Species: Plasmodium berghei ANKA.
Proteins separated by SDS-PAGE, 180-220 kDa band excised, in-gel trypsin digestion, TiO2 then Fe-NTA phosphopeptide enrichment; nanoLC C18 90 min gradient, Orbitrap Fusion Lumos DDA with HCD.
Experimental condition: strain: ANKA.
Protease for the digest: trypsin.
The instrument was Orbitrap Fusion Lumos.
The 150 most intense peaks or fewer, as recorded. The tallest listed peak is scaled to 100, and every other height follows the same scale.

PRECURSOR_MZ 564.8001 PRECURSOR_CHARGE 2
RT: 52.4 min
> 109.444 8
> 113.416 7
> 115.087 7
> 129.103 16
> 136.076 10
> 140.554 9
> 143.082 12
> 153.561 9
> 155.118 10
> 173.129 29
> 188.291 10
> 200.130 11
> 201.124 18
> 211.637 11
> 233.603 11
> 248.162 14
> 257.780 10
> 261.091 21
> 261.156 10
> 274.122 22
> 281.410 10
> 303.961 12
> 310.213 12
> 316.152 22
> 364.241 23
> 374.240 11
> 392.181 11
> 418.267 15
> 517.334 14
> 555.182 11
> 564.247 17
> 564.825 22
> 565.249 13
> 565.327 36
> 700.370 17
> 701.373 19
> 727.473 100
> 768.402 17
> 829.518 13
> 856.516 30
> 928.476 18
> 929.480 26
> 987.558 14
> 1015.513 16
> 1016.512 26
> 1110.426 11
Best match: LSDLYYLNK, probability 0.99
Intensity explained: 22%
Bonds covered: 6 of 8
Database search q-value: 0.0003
Source protein: HECT-type E3 ubiquitin transferase (PBANKA_0802300, A0A509AGE6)
Position in protein: 1804-1812
Protein's organism: Plasmodium berghei
Measured neutral mass: 1127.586 Da
Residues the ladder does not order: N8-K9
Annotated peaks:
m/z 173.129: a2
m/z 316.152: b3
m/z 201.124: b2
m/z 928.476: y7
m/z 700.370: y5
m/z 1015.513: y8
m/z 129.103: y1-18
m/z 392.181: int DLY
m/z 374.240: y3
m/z 261.156: y2
m/z 136.076: immonium Y